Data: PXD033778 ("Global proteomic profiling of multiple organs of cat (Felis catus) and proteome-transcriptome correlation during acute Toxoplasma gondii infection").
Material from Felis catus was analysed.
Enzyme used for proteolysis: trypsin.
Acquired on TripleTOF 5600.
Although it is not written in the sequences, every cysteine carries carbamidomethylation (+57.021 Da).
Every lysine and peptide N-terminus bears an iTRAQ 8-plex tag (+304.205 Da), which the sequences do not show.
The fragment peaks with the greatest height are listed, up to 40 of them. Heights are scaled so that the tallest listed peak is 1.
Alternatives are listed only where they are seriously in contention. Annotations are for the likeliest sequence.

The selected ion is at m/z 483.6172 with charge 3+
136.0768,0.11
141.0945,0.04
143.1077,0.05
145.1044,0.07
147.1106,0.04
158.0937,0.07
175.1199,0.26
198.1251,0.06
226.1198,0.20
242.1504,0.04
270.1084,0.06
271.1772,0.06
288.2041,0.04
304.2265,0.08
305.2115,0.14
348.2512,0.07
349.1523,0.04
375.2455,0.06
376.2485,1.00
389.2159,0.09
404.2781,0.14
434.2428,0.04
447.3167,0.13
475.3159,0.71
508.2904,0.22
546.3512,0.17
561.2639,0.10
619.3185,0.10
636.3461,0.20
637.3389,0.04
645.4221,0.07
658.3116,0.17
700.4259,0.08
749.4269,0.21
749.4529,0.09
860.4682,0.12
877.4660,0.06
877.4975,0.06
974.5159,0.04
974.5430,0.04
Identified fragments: imm(Y) 136.0768 | y1-17 158.0937 | y1 175.1199 | internal PQ-28 198.1251 | internal PQ 226.1198 | internal QL 242.1504 | y2-17 271.1772 | y2 288.2041 | intact tag 305.2115 | a1 348.2512 | internal QGY 349.1523 | b1 376.2485 | y3-17 434.2428 | a2 447.3167 | b2 475.3159 | y4 508.2904 | y5-17 619.3185 | y5 636.3461 | b4 700.4259 | y6 749.4269 | y7-17 860.4682 | y7 877.4975 | y8 974.5430
Proposed peptide: AVPQLQGYLR
P(correct): 0.90
Calculated monoisotopic mass: 1447.8454 Da | Bond coverage: 8 of 9 | Protein match: 60S ribosomal protein L6 (A0ABI7Y2M1) | Location: 288-297 | Measured neutral mass: 1447.830 Da